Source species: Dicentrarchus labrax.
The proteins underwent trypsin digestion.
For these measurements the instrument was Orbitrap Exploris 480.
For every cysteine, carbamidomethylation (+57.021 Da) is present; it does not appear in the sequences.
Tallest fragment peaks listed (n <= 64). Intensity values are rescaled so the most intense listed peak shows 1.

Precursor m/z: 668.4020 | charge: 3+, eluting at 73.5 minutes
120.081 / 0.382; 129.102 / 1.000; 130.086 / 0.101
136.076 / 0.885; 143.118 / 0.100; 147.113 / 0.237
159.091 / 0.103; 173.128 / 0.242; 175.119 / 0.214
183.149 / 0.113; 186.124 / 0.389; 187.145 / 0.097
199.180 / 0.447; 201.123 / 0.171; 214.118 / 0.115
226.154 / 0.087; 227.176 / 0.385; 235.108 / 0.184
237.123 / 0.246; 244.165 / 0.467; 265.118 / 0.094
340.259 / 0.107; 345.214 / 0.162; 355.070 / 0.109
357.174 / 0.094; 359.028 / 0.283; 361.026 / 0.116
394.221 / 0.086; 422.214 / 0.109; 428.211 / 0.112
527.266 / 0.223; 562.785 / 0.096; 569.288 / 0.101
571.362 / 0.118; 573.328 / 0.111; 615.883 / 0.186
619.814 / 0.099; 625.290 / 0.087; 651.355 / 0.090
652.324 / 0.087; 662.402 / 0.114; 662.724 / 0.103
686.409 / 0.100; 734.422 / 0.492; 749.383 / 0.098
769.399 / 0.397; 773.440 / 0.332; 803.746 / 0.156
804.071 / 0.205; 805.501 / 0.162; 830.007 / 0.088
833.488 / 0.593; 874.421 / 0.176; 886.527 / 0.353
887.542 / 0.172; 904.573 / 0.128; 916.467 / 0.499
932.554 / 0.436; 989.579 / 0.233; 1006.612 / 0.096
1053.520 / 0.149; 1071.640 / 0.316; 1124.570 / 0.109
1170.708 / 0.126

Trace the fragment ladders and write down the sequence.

For the precursor at m/z 668.4020 in charge state 3+, the neutral mass is 2002.184 Da.

y series | from C-terminus | start H2O + H+ (19.018):
y1 147.113: +128.095 = K
y2 244.165: +97.052 = P
y3 345.214: +101.049 = T
y5 573.328: +228.114 = possibly D + L/I, or E + V (order not shown)
y6 686.409: +113.081 = L/I
y7 773.440: +87.031 = S
y8 886.527: +113.087 = L/I
y10 1071.640: +185.113 = possibly G + K (order not shown)
y11 1170.708: +99.068 = V
Beyond the last y ion, up to the whole peptide (MH+): 832.48 = an open gap

b series from the N-terminal end, starting value H+ (1.007):
b? 571.362: +570.355 = an open gap
b? 734.422: +163.060 = Y
b? 833.488: +99.066 = V
b? 932.554: +99.066 = V
b? 989.579: +57.025 = G

Given the precursor mass, the b ion at 989.579 and the y ion at 886.527 break bonds that are 128.09 apart: K

The steps fix <gap 570.355>YVVGKLSL<gap 228.114>TPK, where a mass stands for residues that they leave open. Each L may be isoleucine.

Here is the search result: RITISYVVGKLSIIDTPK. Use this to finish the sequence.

RITIS accounts for the 570.355 gap (calc. 570.349).
ID accounts for the 228.114 gap (calc. 228.111).
The peptide's calculated mass is 2002.183 Da.

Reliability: firm, 99%
Peak assignments: 147.113 (y1+), 244.165 (y2+), 345.214 (y3+), 573.328 (y5+), 686.409 (y6+), 773.440 (y7+), 886.527 (y8+), 1071.640 (y10+), 1170.708 (y11+), 186.124 (b3++), 571.362 (b5+), 734.422 (b6+), 833.488 (b7+), 932.554 (b8+), 989.579 (b9+), 615.883 (b11++), 129.102 (y1-H2O+), 130.086 (y1-NH3+), 226.154 (y2-H2O+), 662.402 (precursor-H2O+++), 662.724 (precursor-NH3+++), 173.128 (internal IS-CO), 199.180 (internal II-CO), 201.123 (internal IS), 227.176 (internal II), 136.076 (Y immonium)